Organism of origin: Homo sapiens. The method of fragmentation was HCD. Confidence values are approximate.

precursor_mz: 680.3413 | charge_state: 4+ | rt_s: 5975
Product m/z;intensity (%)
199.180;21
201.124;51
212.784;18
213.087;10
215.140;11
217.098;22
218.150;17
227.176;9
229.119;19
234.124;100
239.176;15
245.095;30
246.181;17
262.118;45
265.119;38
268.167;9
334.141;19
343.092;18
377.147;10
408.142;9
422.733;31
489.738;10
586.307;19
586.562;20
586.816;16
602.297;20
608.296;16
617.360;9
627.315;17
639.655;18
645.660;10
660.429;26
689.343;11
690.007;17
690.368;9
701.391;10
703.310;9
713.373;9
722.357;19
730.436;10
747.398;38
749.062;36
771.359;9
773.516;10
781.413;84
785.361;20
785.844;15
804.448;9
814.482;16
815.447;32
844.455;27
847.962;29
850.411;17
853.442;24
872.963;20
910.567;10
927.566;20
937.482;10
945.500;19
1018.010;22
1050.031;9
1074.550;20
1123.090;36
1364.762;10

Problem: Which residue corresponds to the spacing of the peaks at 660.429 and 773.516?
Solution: They sit 113.087 apart, and that matches leucine or isoleucine (L/I) (residue mass 113.084).

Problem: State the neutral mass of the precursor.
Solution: 2717.336 Da, found by subtracting 1.00728 from the m/z and multiplying the difference by 4.

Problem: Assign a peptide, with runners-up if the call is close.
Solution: NFDPPIEEFHQYYQHIVTTLVK
Estimated confidence: high
Competing matches: none in contention

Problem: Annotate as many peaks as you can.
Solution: 246.181 = y2 | 660.429 = y6 | 773.516 = y7 | 910.567 = y8 | 1364.762 = y11 | 815.447 = y13(2+) | 1018.010 = y16(2+) | 1074.550 = y17(2+) | 1123.090 = y18(2+) | 749.062 = y18(3+) | 781.413 = y19(3+) | 262.118 = b2 | 377.147 = b3 | 245.095 = b2-17 | 234.124 = a2

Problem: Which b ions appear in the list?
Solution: b2 and b3.

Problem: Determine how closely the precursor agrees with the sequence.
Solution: By calculation the m/z is 680.3445, which means an error of -4.7 ppm.

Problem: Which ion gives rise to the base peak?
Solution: At m/z 234.124: a2, corresponding to the first 2 residues (NF), charge 1+, minus CO.

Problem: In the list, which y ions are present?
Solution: y2, y6, y7, y8, y11, y13, y16, y17, y18 and y19.